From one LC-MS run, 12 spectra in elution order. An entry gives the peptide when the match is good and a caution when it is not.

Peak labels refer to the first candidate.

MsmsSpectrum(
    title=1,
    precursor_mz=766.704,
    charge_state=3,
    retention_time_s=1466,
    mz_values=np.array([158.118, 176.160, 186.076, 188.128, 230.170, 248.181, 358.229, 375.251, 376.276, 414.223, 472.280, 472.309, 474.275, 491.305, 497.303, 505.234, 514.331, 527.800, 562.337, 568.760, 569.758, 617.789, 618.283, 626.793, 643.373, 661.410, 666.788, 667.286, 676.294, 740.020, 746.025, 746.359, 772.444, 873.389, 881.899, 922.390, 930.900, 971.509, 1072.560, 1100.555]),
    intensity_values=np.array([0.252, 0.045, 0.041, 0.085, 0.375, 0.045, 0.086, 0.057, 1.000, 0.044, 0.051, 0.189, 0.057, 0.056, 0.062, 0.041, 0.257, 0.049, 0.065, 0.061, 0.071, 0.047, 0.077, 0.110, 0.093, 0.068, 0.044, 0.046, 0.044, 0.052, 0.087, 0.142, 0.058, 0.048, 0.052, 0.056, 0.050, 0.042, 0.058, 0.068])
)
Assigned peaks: y1 at 376.276; y2 at 491.305; y3 at 562.337; y4 at 661.410; b1 at 358.229; b2 at 514.331; b3 at 643.373; b6 at 971.509; b7²⁺ at 569.758; b8²⁺ at 618.283; y2-NH3 at 474.275; y5-H2O at 772.444; b2-NH3 at 497.303; b9-H2O²⁺ at 666.788; b9-NH3²⁺ at 667.286; tag ion at 230.170
Candidate peptides: {"[TMT6plex]-QREEQAEPDGTEVADK[TMT6plex] and a calcium ion in place of two protons (+37.947 Da), position not fixed by the fragments": 0.90}

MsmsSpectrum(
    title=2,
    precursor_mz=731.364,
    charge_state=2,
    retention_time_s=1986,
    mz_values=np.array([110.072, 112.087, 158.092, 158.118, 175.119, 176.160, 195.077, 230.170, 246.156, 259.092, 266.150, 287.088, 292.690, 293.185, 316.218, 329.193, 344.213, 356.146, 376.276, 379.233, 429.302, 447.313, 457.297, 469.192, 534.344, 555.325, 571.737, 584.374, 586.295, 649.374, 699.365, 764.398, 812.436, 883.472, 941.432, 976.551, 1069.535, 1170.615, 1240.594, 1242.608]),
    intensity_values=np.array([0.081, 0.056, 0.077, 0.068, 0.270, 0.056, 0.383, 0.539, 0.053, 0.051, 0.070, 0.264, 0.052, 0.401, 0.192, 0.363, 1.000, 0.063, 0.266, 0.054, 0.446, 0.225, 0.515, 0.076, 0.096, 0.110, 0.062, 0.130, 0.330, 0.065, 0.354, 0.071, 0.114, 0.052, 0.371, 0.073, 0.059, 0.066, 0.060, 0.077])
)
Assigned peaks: y1 at 175.119; y2 at 246.156; b1 at 344.213; b2 at 457.297; b5 at 812.436; b6 at 883.472; b8 at 1069.535; y1-NH3 at 158.092; y3-CH4SO at 329.193; y6-CH4SO at 586.295; y9-CH4SO at 941.432; a1 at 316.218; a2 at 429.302; prec-CH4SO²⁺ at 699.365; internal-PE[Methyl]D at 356.146; imm. R-NH3 at 112.087; tag ion at 230.170
Candidate peptides: {"[TMT6plex]-NIPE[Methyl]DAADM[Oxidation]AR": 0.70, "[TMT6plex]-NIPED[Methyl]AADM[Oxidation]AR": 0.20}
Species: Mus musculus

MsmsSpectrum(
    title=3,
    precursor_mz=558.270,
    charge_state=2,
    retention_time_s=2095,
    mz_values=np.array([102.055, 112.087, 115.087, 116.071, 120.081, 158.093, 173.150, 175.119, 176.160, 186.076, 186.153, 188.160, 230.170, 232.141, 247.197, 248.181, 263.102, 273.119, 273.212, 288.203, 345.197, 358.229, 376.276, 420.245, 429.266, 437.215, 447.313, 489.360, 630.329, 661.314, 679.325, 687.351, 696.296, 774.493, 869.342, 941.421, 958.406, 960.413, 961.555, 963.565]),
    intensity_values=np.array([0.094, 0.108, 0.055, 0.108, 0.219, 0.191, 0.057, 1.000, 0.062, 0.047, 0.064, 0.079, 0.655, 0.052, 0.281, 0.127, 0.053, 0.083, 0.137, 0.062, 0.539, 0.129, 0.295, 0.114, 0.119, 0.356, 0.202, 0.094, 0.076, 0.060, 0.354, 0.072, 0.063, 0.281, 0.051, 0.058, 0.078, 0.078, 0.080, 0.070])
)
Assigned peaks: y1 at 175.119; y3 at 437.215; y6 at 696.296; b1 at 420.245; b4 at 679.325; b6 at 941.421; y1-NH3 at 158.093; y2-NH3 at 273.119; b4-H2O at 661.314; imm. R-NH3 at 112.087; imm. F at 120.081; tag ion at 230.170
Candidate peptides: {"[TMT6plex]-W[Trp->Kynurenin]GSDFDR": 0.90}
Calculated mass: 1114.5246 Da
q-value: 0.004
Species: Mus musculus

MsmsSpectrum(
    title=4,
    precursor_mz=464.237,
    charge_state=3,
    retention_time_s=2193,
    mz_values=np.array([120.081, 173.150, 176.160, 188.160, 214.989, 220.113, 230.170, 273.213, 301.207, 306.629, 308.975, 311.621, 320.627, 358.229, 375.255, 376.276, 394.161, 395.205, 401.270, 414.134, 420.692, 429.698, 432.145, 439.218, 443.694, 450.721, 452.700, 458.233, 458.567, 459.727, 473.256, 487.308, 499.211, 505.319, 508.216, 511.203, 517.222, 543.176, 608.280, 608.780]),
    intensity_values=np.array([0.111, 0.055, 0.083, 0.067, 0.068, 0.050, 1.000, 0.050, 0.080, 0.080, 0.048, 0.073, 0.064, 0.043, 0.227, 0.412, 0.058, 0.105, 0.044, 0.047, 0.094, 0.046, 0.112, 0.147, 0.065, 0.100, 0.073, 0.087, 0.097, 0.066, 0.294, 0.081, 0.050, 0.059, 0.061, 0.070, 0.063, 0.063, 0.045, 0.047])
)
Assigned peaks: nothing assigned
Candidate peptides: unassigned

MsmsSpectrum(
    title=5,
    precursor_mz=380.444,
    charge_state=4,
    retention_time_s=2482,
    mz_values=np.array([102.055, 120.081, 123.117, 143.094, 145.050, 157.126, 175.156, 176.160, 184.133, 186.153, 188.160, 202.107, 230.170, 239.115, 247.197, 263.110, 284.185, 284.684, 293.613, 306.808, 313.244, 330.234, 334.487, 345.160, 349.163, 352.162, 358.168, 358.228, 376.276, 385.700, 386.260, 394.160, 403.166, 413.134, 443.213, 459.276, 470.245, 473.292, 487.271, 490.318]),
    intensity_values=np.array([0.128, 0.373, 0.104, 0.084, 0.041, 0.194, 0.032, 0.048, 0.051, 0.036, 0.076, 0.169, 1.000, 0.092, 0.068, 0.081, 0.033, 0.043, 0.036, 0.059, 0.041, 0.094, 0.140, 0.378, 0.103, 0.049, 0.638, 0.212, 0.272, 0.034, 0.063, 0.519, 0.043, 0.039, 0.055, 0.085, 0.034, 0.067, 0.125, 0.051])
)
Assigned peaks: nothing assigned
Candidate peptides: no peptide assigned

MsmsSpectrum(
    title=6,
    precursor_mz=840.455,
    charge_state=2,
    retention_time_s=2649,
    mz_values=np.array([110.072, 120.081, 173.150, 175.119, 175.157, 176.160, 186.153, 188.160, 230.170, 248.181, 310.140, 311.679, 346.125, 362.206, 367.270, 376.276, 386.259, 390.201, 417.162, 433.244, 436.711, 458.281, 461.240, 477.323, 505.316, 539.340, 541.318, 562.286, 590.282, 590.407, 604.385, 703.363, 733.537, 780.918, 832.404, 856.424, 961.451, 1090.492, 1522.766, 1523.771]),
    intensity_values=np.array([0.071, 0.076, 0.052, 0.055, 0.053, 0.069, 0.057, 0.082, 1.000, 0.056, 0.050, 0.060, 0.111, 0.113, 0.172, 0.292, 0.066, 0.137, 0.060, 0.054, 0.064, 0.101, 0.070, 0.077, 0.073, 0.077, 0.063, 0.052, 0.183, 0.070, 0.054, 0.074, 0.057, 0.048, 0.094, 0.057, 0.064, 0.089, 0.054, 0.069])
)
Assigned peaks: y2 at 477.323; y3 at 590.407; b1 at 390.201; b2 at 461.240; b3 at 590.282; b4 at 703.363; b5 at 832.404; b6 at 961.451; b7 at 1090.492; b9²⁺ at 780.918; a1 at 362.206; a2 at 433.244; a3 at 562.286; tag ion at 230.170
Candidate peptides: {"[TMT6plex]-C[Carbamidomethyl]AELEEELK[TMT6plex]T": 0.99}
Calculated mass: 1678.8853 Da
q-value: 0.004
Species: Mus musculus

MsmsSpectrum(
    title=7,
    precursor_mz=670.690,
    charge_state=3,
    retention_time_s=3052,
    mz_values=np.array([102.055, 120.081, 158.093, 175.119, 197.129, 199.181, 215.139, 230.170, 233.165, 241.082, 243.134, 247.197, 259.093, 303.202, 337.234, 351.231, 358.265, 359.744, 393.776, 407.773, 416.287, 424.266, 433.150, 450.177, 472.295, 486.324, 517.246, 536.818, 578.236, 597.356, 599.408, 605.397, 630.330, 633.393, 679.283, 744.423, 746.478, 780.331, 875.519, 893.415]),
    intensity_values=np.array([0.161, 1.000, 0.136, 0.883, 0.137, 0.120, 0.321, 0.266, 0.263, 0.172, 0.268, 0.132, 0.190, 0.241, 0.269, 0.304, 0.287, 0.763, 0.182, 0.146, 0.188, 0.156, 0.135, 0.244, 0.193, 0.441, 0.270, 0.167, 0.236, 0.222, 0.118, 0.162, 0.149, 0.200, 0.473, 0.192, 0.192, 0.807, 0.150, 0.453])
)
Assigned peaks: y1 at 175.119; y3 at 450.177; y4 at 578.236; y5 at 679.283; y6 at 780.331; y7 at 893.415; b2 at 486.324; b3 at 633.393; b4 at 746.478; b5 at 875.519; y1-NH3 at 158.093; y3-NH3 at 433.150; a3 at 605.397; internal-LT-H2O at 197.129; internal-LT at 215.139; internal-EE-H2O at 241.082; internal-LE at 243.134; internal-EE at 259.093; imm. E at 102.055; imm. F at 120.081; tag ion at 230.170
Candidate peptides: {"K[TMT6plex]QFLEELLTTQC[Carbamidomethyl]DR": 0.95}
Calculated mass: 2009.0455 Da

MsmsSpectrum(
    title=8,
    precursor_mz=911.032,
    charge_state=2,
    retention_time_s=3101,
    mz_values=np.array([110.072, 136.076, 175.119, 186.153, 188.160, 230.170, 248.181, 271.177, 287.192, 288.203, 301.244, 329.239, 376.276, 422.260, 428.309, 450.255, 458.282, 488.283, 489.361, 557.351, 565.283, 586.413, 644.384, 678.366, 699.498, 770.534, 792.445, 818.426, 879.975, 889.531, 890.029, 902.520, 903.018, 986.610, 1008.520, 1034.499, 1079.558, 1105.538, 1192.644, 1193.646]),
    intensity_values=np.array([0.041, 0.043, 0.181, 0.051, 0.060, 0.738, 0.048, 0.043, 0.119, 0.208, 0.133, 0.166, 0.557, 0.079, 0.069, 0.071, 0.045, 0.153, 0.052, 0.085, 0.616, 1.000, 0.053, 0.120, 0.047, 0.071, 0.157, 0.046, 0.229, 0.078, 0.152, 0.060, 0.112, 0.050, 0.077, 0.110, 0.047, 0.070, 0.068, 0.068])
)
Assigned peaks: y1 at 376.276; y2 at 489.361; y3 at 586.413; y4 at 699.498; y5 at 770.534; y7 at 986.610; b1 at 287.192; b2 at 450.255; b3 at 565.283; b4 at 678.366; a2 at 422.260; imm. Y at 136.076; tag ion at 230.170
Candidate peptides: {"[TMT6plex]-GYDLRTDAIPIK[TMT6plex] at M+1": 0.90}
Calculated mass: 1819.0609 Da
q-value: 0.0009
Species: Mus musculus

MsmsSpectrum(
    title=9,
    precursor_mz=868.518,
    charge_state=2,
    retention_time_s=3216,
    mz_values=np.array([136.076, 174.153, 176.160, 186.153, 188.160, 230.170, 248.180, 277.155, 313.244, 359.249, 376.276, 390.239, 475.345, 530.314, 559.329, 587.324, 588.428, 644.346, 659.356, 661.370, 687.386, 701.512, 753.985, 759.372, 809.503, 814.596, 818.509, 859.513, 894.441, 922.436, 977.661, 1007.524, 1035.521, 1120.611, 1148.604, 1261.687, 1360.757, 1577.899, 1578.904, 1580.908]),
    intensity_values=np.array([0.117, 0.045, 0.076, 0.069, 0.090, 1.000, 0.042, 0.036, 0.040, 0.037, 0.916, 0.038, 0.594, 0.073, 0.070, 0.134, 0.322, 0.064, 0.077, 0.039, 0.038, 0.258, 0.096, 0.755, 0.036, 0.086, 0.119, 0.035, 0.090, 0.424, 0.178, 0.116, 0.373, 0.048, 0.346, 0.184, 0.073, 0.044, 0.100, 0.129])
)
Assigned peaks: y1 at 376.276; y2 at 475.345; y3 at 588.428; y4 at 701.512; y5 at 814.596; y6 at 977.661; b2 at 587.324; b3 at 644.346; b4 at 759.372; b5 at 922.436; b6 at 1035.521; b7 at 1148.604; b8 at 1261.687; b9 at 1360.757; y1-NH3 at 359.249; a2 at 559.329; a5 at 894.441; a6 at 1007.524; a7 at 1120.611; prec-H2O²⁺ at 859.513; internal-YI at 277.155; internal-YIL at 390.239; imm. Y at 136.076; tag ion at 230.170
Candidate peptides: {"[TMT6plex]-EK[Succinyl]GDYILIVK[TMT6plex]": 0.90}
Calculated mass: 1735.0173 Da
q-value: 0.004
Species: Mus musculus

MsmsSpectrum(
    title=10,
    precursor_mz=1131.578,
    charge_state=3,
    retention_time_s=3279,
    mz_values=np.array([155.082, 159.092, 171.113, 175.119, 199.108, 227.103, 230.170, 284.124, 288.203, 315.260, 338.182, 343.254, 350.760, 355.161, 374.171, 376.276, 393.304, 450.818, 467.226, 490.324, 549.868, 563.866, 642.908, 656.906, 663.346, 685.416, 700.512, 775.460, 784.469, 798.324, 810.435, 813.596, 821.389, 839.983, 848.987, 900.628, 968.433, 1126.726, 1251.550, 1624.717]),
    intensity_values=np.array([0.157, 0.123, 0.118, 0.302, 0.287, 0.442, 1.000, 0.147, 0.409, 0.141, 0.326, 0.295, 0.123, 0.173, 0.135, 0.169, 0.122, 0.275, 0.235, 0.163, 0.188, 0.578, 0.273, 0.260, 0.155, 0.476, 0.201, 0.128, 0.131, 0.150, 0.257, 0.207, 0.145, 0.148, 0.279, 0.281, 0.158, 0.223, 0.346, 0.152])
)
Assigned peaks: y1 at 175.119; y2 at 338.182; y3 at 467.226; y6 at 798.324; y8 at 968.433; y11 at 1251.550; y14 at 1624.717; b1 at 343.254; b2 at 700.512; b2²⁺ at 350.760; b3 at 813.596; b4 at 900.628; b4²⁺ at 450.818; b6 at 1126.726; b6²⁺ at 563.866; b7²⁺ at 656.906; b8²⁺ at 685.416; b10²⁺ at 784.469; b11²⁺ at 848.987; b10-H2O²⁺ at 775.460; b11-H2O²⁺ at 839.983; a1 at 315.260; internal-GP at 155.082; internal-AV at 171.113; internal-PT at 199.108; internal-PE at 227.103; internal-PGE at 284.124; internal-PGEA at 355.161; internal-PEF at 374.171; imm. W at 159.092; tag ion at 230.170
Candidate peptides: {"[TMT6plex]-LK[TMT6plex]LSPEWGPTEAPEFPGEAVSEDEYR at M+1": 0.99}
Calculated mass: 3390.7025 Da
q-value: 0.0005
Species: Mus musculus

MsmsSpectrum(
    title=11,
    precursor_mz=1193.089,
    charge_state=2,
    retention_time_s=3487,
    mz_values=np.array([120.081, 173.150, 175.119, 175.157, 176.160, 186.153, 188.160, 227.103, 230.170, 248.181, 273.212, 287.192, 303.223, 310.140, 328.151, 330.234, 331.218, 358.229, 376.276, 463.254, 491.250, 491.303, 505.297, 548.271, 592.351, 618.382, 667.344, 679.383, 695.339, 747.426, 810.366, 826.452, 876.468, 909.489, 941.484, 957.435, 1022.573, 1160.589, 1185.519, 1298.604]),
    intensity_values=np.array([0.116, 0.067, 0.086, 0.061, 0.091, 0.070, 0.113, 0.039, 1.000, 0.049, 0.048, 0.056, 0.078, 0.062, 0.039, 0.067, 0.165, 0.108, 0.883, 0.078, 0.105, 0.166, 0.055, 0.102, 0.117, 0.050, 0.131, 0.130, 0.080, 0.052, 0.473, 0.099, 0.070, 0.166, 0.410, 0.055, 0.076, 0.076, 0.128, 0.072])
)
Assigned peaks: y1 at 376.276; y2 at 491.303; y3 at 592.351; y4 at 679.383; y5 at 826.452; b1 at 331.218; b2 at 491.250; b3 at 548.271; b4 at 695.339; b5 at 810.366; b6 at 957.435; b9 at 1185.519; b10 at 1298.604; y6-CH4SO at 909.489; y7-CH4SO at 1022.573; a1 at 303.223; a2 at 463.254; a4 at 667.344; prec-CH4SO²⁺ at 1160.589; imm. F at 120.081; tag ion at 230.170
Candidate peptides: {"[TMT6plex]-TC[Carbamidomethyl]GFDFGGNIIM[Oxidation]FSTDK[TMT6plex] at M+1": 0.99}
Calculated mass: 2383.1594 Da
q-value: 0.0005
Species: Mus musculus

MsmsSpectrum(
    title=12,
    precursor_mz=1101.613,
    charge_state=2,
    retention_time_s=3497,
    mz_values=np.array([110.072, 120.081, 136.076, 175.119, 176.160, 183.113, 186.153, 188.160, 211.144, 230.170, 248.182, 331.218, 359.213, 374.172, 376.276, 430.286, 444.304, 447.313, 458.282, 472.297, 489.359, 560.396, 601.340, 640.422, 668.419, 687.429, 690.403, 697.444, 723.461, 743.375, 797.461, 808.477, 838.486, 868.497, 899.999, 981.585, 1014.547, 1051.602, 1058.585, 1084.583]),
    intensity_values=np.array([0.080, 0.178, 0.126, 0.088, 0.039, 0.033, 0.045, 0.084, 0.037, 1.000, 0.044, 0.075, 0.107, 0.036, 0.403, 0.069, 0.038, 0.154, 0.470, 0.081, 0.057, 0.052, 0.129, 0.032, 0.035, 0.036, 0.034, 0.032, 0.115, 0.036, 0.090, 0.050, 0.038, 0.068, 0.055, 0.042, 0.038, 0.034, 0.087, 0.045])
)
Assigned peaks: y1 at 376.276; y2 at 447.313; y3 at 560.396; y4 at 723.461; y5 at 838.486; b1 at 458.282; b3 at 668.419; b4 at 797.461; b5 at 868.497; b6 at 981.585; b8²⁺ at 601.340; a1 at 430.286; a3 at 640.422; internal-PL at 211.144; imm. Y at 136.076; tag ion at 230.170
Candidate peptides: {"[TMT6plex]-K[Succinyl]PLEALYGYDYLAK[TMT6plex]": 0.90}
Calculated mass: 2201.2026 Da
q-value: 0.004
Species: Mus musculus

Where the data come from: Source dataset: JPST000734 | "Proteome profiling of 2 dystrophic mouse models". Source organism: Mus musculus. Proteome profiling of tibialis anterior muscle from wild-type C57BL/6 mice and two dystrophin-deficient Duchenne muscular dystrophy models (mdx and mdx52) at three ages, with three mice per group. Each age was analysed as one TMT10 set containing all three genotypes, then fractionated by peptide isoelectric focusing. Recorded for this sample: strain: C57BL/6 background; material: tibialis anterior muscle; health: mixed: healthy and Duchenne muscular dystrophy models; time: 16 weeks of age; multiplexed genotypes: wild type, mdx, mdx52 (3 mice each); fraction: IEF fraction 26. The protein sample was treated with trypsin for digestion. The instrument in this experiment was Q Exactive; ions were fragmented by HCD.